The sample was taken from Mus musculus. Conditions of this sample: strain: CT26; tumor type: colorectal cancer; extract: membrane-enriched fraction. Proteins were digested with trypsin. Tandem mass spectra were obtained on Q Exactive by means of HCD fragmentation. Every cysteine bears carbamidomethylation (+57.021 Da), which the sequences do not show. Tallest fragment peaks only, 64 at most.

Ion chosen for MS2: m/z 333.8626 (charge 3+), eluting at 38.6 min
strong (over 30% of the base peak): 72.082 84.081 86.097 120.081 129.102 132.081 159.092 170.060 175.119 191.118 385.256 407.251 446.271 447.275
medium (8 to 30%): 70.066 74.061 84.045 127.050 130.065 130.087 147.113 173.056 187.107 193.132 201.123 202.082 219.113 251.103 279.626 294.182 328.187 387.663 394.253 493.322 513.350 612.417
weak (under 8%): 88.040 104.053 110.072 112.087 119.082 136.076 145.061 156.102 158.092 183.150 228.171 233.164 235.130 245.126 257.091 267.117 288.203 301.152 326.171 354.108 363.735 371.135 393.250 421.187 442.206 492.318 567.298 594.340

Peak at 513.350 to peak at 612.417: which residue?
The gap is 99.067, which matches valine (V), residue mass 99.068.

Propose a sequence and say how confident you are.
{"WSNVKPIR": "very high, 99%"}

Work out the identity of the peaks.
70.07 -> imm. P, 72.08 -> imm. V, 84.08 -> imm. K-NH3, 86.10 -> imm. L/I, 112.09 -> imm. R-NH3, 158.09 -> y1-NH3, 159.09 -> imm. W, 175.12 -> y1, 193.13 -> y3++, 288.20 -> y2, 301.15 -> int SNV, 328.19 -> precursor-NH3+++, 363.74 -> y6++, 371.14 -> b3-NH3, 385.26 -> y3, 407.25 -> y7++, 513.35 -> y4, 612.42 -> y5

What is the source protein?
Integrin alpha-6 (Itga6, Q61739), residues 361 to 368.

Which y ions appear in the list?
y1, y2, y3, y4, y5, y6 and y7.